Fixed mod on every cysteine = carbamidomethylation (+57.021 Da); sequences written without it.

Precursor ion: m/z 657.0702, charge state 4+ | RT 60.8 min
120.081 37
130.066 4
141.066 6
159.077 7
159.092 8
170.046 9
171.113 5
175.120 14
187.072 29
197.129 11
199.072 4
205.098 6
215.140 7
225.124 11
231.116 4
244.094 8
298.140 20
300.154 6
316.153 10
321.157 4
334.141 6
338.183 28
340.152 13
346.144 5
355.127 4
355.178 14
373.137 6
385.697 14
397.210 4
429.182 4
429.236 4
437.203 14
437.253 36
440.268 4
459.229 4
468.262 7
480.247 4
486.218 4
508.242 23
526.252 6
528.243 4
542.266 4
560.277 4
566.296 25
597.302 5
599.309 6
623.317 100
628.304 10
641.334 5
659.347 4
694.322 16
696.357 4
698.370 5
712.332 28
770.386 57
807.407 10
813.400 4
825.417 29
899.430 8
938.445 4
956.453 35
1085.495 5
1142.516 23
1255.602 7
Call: ELDPAWLMVDTVIGEGEFGEVYR
Estimated confidence: 99%
Formula: C119H177N27O38S
Theoretical neutral mass: 2624.2469 Da
Protein match: Ephrin type-A receptor 1 (EPHA1, P21709)
Position in protein: 618-640
Neutral mass: 2624.252 Da
Order not shown by the fragments: E1-A5, V9-V12, E15-G16
Peak identities: 120.081 is imm(F), 159.077 is GE-CO internal, 159.092 is imm(W), 171.113 is IG internal, 175.120 is y1, 187.072 is GE internal, 205.098 is FG internal, 215.140 is a2, 225.124 is b2-H2O, 231.116 is MV internal, 244.094 is GEG internal, 298.140 is VDT-H2O internal, 300.154 is IGE internal, 316.153 is VDT internal, 321.157 is y2-NH3, 334.141 is GEF internal, 338.183 is y2, 340.152 is b3-H2O, 346.144 is MVD internal, 355.178 is PAW internal, 373.137 is GEGE internal, 385.697 is y6^2, 397.210 is LDPA internal, 429.236 is DTVI internal, 437.203 is b4-H2O, 437.253 is y3, 459.229 is LMVD internal, 468.262 is PAWL internal, 508.242 is b5-H2O, 526.252 is b5, 566.296 is y4, 623.317 is y5, 628.304 is y11^2, 694.322 is b6-H2O, 698.370 is PAWLMV internal, 712.332 is b6, 770.386 is y6, 807.407 is b7-H2O, 825.417 is b7, 899.430 is y7, 938.445 is b8-H2O, 956.453 is b8, 1085.495 is y9, 1142.516 is y10, 1255.602 is y11

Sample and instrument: The sample originates from Homo sapiens. Digestion was done with trypsin. Note that fragmentation was by HCD.